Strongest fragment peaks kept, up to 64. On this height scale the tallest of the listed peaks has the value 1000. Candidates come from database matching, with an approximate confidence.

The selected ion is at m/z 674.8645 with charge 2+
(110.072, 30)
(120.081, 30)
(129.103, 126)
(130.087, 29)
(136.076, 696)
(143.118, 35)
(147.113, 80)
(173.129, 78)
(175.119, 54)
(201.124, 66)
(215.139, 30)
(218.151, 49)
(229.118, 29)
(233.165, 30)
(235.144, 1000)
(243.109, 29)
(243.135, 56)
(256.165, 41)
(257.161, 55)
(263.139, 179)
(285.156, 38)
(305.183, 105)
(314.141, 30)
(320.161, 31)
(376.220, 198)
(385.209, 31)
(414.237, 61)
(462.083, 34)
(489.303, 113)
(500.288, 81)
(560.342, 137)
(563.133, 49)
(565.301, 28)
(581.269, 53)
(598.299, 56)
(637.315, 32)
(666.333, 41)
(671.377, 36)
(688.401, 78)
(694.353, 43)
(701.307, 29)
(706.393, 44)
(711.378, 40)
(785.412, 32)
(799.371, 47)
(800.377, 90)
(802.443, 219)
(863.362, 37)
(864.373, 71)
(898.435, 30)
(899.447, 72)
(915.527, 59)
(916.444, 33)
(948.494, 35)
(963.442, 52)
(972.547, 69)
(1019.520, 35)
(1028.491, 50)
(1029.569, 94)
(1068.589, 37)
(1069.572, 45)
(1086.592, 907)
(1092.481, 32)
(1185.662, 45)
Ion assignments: 147.113 = y1, 218.151 = y2, 305.183 = y3, 376.220 = y4, 489.303 = y5, 560.342 = y6, 688.401 = y7, 802.443 = y8, 915.527 = y9, 972.547 = y10, 1029.569 = y11, 1086.592 = y12, 1185.662 = y13, 263.139 = b2, 320.161 = b3, 129.103 = y1-H2O, 130.087 = y1-NH3, 201.124 = y2-NH3, 671.377 = y7-NH3, 785.412 = y8-NH3, 1068.589 = y12-H2O, 1069.572 = y12-NH3, 235.144 = a2, 243.109 = int(NQ), 256.165 = int(AIA), 285.156 = int(GLN), 136.076 = imm(Y)
Match: YVGGGLNQAIASAK
Match probability: 0.99
Next best: none
PTMs: none | Precursor error: -0.2 ppm | Bonds covered: 13 of 13 | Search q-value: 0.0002 | Precursor neutral mass: 1347.714 Da | Residues the ladder does not order: none

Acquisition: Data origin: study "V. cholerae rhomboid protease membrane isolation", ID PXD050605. Species sampled: Vibrio cholerae O1 biovar El Tor str. N16961. Recorded for this sample: strain: N16961; material: membrane fraction; fraction: gel band 10. Proteolysis was carried out with trypsin. Tandem mass spectra were obtained on Orbitrap Fusion Lumos.